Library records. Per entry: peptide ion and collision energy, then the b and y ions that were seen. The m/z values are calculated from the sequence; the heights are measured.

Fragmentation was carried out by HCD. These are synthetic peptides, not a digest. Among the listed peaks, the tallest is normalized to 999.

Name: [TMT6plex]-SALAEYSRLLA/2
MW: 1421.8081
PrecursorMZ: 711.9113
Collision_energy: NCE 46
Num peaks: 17
203.139 80 y2
317.202 649 b1
388.239 809 b2
472.324 80 y4
501.323 869 b3
554.303 100 b8 2+
559.356 70 y5
572.361 829 b4
610.845 40 b9 2+
701.403 999 b5
722.420 150 y6
851.462 70 y7
864.466 150 b6
922.499 60 y8
951.498 100 b7
1035.583 60 y9
1106.620 30 y10

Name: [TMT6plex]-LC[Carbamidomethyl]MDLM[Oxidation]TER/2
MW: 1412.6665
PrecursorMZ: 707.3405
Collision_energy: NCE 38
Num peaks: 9
175.119 678 y1
304.162 143 y2
343.254 321 b1
405.209 107 y3
503.285 214 b2
634.325 107 b3
665.329 107 y5
749.352 999 b4
862.436 285 b5

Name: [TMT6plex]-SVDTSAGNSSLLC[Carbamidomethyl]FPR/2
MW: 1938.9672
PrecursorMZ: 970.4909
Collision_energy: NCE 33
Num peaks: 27
175.119 80 y1
272.172 190 y2
317.202 360 b1
416.271 260 b2
419.240 90 y3
531.298 999 b3
579.271 90 y4
632.345 160 b4
692.355 70 y5
719.377 170 b5
790.414 140 b6
805.439 60 y6
847.436 80 b7
892.471 50 y7
961.479 539 b8
1048.511 60 b9
1135.543 80 b10
1150.567 150 y10
1221.604 90 y11
1248.627 80 b11
1308.636 120 y12
1361.711 50 b12
1409.684 320 y13
1521.742 30 b13
1524.711 100 y14
1623.780 60 y15
1668.810 20 b14

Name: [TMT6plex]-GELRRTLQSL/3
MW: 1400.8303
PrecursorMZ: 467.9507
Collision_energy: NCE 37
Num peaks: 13
132.102 394 y1
219.134 368 y2
287.192 105 b1
343.213 79 b4 2+
416.234 999 b2
421.264 79 b5 2+
437.267 657 y7 2+
471.788 79 b6 2+
493.809 946 y8 2+
528.330 447 b7 2+
529.318 79 b3
592.359 79 b8 2+
717.425 53 y6

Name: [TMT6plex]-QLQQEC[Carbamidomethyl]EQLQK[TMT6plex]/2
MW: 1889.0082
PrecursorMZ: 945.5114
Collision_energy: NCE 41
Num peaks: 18
358.229 999 b1
376.276 370 y1
471.313 400 b2
504.334 250 y2
599.371 350 b3
617.418 180 y3
727.430 180 b4
745.477 80 y4
856.473 180 b5
874.520 40 y5
1016.503 70 b6
1034.550 60 y6
1145.546 110 b7
1163.593 50 y7
1273.604 80 b8
1291.651 20 y8
1386.688 20 b9
1532.794 10 y10

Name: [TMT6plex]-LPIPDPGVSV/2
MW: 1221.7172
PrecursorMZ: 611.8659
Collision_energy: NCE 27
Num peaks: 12
118.086 40 y1
205.118 639 y2
304.187 30 y3
343.254 130 b1
440.307 10 b2
458.261 450 y5
553.391 819 b3
670.341 100 y7
765.471 999 b5
862.524 10 b6
919.545 519 b7
1018.613 360 b8

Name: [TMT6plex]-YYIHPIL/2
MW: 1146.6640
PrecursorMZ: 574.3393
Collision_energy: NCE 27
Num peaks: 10
245.186 60 y2
342.239 829 y3
393.234 30 b1
403.724 589 b4 2+
452.250 270 b5 2+
479.298 50 y4
508.792 739 b6 2+
556.297 90 b2
669.381 410 b3
806.440 999 b4

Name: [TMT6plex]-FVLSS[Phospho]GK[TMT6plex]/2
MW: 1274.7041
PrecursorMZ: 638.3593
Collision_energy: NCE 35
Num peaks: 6
376.276 879 y1
377.239 969 b1
433.297 839 y2
476.307 999 b2
676.423 230 b4
800.412 70 y5